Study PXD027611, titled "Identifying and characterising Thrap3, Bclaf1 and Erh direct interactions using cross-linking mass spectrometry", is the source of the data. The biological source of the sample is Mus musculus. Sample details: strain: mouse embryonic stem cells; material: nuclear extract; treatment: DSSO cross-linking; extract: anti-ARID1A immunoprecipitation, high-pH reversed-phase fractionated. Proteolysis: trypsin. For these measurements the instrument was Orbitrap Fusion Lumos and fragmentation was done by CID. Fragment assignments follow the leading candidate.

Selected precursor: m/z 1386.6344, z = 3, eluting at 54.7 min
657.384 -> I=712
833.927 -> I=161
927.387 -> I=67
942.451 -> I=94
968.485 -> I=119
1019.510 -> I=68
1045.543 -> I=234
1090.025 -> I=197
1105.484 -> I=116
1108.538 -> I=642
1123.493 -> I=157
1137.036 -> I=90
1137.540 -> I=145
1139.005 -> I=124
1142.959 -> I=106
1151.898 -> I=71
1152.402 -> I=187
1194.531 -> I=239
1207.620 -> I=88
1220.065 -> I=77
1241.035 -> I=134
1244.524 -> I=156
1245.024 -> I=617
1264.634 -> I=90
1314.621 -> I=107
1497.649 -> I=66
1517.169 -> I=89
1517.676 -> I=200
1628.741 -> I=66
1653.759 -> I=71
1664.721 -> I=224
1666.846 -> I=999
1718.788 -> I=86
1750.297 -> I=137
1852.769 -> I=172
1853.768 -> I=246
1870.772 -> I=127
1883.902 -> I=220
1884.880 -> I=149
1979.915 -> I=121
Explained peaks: nothing assigned
Putative IDs: unknown
Measured neutral mass: 4156.881 Da